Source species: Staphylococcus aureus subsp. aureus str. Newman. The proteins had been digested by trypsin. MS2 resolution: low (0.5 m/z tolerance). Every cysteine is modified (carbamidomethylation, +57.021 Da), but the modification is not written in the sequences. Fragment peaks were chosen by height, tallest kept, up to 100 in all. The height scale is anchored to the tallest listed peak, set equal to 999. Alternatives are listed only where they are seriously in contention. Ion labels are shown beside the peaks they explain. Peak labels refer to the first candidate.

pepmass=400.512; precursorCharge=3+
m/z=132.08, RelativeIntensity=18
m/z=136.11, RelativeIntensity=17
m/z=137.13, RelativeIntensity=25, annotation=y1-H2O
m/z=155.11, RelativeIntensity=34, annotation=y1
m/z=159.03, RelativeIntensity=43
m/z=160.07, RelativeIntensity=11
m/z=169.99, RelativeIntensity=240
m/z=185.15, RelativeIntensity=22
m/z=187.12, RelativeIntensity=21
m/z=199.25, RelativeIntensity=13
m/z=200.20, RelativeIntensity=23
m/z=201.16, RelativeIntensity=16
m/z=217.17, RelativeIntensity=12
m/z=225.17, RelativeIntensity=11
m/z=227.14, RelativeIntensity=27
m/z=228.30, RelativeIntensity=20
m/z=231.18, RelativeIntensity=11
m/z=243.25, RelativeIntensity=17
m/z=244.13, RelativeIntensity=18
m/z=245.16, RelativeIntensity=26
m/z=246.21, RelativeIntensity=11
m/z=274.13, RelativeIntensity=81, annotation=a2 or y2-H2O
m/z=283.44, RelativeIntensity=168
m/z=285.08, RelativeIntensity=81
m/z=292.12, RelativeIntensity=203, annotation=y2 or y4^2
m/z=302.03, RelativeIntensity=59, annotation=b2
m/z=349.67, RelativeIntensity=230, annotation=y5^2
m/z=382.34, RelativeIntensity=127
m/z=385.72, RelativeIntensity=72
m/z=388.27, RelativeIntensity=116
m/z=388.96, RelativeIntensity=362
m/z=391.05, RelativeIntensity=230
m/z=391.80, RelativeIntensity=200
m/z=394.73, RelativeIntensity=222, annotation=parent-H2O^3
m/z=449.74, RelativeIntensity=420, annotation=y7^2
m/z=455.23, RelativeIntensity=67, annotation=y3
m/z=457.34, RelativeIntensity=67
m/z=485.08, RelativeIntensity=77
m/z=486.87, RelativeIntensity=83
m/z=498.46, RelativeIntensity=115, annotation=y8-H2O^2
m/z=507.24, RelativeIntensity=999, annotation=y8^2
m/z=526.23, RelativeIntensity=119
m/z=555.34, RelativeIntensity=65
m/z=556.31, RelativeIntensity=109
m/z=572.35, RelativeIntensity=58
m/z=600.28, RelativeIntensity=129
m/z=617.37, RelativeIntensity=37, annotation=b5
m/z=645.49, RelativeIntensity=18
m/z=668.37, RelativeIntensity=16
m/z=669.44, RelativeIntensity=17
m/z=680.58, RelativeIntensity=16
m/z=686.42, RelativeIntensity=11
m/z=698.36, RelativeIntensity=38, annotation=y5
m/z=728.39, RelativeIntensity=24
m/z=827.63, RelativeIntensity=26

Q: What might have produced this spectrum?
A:
1) WDAEDQYHK[Label:13C(6)15N(2)] (prob. 99%)

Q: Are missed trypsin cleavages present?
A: None were missed.

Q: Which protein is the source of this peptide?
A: Isoleucine--tRNA ligase (ileS, A6QG93), residues 31 to 39.

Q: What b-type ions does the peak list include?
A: b2 and b5.